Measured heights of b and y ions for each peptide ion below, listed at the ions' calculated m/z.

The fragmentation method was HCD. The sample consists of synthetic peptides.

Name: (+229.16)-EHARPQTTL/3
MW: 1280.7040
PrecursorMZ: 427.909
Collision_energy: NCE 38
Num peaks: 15
132.10 66 y1
233.15 25 y2
248.64 32 b2^2
284.16 3 b3^2
359.21 57 b1
362.21 51 b4^2
410.73 31 b5^2
462.26 2 y4
474.76 100 b6^2
496.27 29 b2
525.29 24 b7^2
567.31 23 b3
575.81 8 b8^2
723.41 5 b4
786.45 2 y7

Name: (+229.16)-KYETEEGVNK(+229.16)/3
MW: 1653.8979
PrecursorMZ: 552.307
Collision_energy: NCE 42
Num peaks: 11
376.28 36 y1
490.32 100 y2
521.33 42 b2
589.39 13 y3
646.41 42 y4
650.37 33 b3
751.42 11 b4
775.45 11 y5
880.46 9 b5
1009.50 3 b6
1066.53 5 b7

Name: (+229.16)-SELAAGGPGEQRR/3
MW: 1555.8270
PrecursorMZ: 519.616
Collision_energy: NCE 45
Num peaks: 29
166.11 1 y2^2
175.12 52 y1
230.14 14 y3^2
317.20 16 b1
323.17 1 y5^2
331.22 2 y2
371.70 9 y6^2
400.21 5 y7^2
428.72 5 y8^2
446.24 100 b2
459.28 5 y3
464.24 4 y9^2
499.76 5 y10^2
556.30 5 y11^2
559.33 88 b3
588.32 1 y4
620.82 1 y12^2
630.37 75 b4
645.34 2 y5
691.86 2 b12^2
701.40 17 b5
742.40 3 y6
758.42 14 b6
799.42 2 y7
815.45 14 b7
856.44 5 y8
927.48 3 y9
998.51 3 y10
1226.62 1 b11

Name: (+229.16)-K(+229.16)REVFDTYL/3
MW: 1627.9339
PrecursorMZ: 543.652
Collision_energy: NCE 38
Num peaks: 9
132.10 14 y1
295.17 7 y2
372.27 1 b2^2
436.79 4 b3^2
486.32 2 b4^2
559.86 4 b5^2
617.37 100 b6^2
667.90 32 b7^2
749.43 5 b8^2

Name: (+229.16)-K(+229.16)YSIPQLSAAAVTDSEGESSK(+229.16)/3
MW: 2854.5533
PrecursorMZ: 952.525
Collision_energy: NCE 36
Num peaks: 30
375.75 3 b2^2
376.28 45 y1
419.27 22 b3^2
463.31 17 y2
475.81 45 b4^2
524.33 8 b5^2
550.34 38 y3
587.43 9 b1
588.36 95 b6^2
644.91 48 b7^2
688.42 69 b8^2
723.94 68 b9^2
736.40 52 y5
750.49 9 b2
759.46 100 b10^2
794.98 60 b11^2
837.52 28 b3
844.51 5 b12^2
865.45 17 y6
950.61 60 b4
953.48 12 y17^2
1060.59 5 b16^2
1067.51 29 y8
1168.55 71 y9
1175.72 12 b6
1267.62 32 y10
1288.80 8 b7
1338.66 20 y11
1409.70 12 y12
1567.76 6 y14

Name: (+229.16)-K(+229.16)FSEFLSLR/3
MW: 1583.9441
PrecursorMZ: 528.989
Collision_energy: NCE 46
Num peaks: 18
175.12 79 y1
288.20 8 y2
294.22 11 b1^2
367.75 7 b2^2
375.24 11 y3
411.27 20 b3^2
475.79 100 b4^2
488.32 11 y4
549.32 42 b5^2
587.43 4 b1
605.87 9 b6^2
635.39 25 y5
649.38 3 b7^2
764.43 8 y6
851.46 13 y7
950.57 9 b4
998.53 15 y8
1097.64 4 b5

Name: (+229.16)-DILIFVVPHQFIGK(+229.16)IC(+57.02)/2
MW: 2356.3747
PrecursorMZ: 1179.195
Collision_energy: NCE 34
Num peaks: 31
345.20 42 b1
458.28 53 b2
571.37 100 b3
616.34 3 y8^2
649.39 7 y3
664.87 7 y9^2
684.45 84 b4
696.42 2 b10^2
706.41 33 y4
714.41 2 y10^2
769.95 1 b11^2
819.50 12 y5
831.52 70 b5
837.47 1 y12^2
930.59 66 b6
966.56 15 y6
1007.10 1 y15^2
1029.65 45 b7
1033.63 10 b14^2
1090.17 6 b15^2
1094.62 10 y7
1231.68 8 y8
1263.77 2 b9
1328.73 63 y9
1391.82 1 b10
1427.80 11 y10
1526.87 6 y11
1538.89 1 b11
1651.98 1 b12
1673.94 7 y12
1787.02 2 y13